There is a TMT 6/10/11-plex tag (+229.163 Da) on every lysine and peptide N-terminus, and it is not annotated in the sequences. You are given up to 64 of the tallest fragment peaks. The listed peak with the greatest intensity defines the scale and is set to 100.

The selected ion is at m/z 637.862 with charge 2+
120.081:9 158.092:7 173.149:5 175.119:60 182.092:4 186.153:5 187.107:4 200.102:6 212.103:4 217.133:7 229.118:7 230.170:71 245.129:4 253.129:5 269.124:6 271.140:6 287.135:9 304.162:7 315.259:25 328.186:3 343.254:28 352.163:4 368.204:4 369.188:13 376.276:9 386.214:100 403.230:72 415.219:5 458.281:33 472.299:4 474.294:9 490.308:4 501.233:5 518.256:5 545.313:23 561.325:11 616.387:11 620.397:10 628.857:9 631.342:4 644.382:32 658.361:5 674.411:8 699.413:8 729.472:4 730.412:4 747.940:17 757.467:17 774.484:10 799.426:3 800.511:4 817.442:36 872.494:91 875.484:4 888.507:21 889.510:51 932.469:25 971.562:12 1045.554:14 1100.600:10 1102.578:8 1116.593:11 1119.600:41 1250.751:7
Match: LDSVLDVER - high, 99%
Formula: C52[13C]4H96N13[15N]O19
Calculated monoisotopic mass: 1273.7081 Da
Intensity explained: 59%
Bonds covered: 8 of 8
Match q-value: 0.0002
Organism: Canis lupus
Observed mass: 1273.709 Da
Order not fixed by the main ion series: none
Annotated peaks:
120.081 9 ?
158.092 7 y1-NH3
173.149 5 ?
175.119 60 y1
182.092 4 ?
186.153 5 ?
187.107 4 internal SV
200.102 6 ?
212.103 4 ?
217.133 7 ?
229.118 7 internal LD
230.170 71 intact tag
245.129 4 ?
253.129 5 ?
269.124 6 ?
271.140 6 ?
287.135 9 y2-NH3
304.162 7 y2
315.259 25 a1
328.186 3 internal VLD
343.254 28 b1
352.163 4 ?
368.204 4 ?
369.188 13 ?
376.276 9 ?
386.214 100 ?
403.230 72 y3
415.219 5 internal DSVL
458.281 33 b2
472.299 4 ?
474.294 9 ?
490.308 4 ?
501.233 5 y4-NH3
518.256 5 y4
545.313 23 b3
561.325 11 ?
616.387 11 a4
620.397 10 ?
628.857 9 prec-H2O²⁺
631.342 4 y5
644.382 32 b4
658.361 5 ?
674.411 8 ?
699.413 8 ?
729.472 4 a5
730.412 4 y6
747.940 17 ?
757.467 17 b5
774.484 10 ?
799.426 3 y7-H2O
800.511 4 ?
817.442 36 y7
872.494 91 b6
875.484 4 ?
888.507 21 ?
889.510 51 ?
932.469 25 y8
971.562 12 b7
1045.554 14 ?
1100.600 10 b8
1102.578 8 ?
1116.593 11 ?
1119.600 41 ?
1250.751 7 ?

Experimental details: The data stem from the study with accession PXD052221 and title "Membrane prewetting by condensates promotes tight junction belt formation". Sample species: Canis lupus familiaris. Recorded for this sample: strain: MDCK-II. The proteins underwent trypsin digestion. Instrument: Orbitrap Fusion Lumos.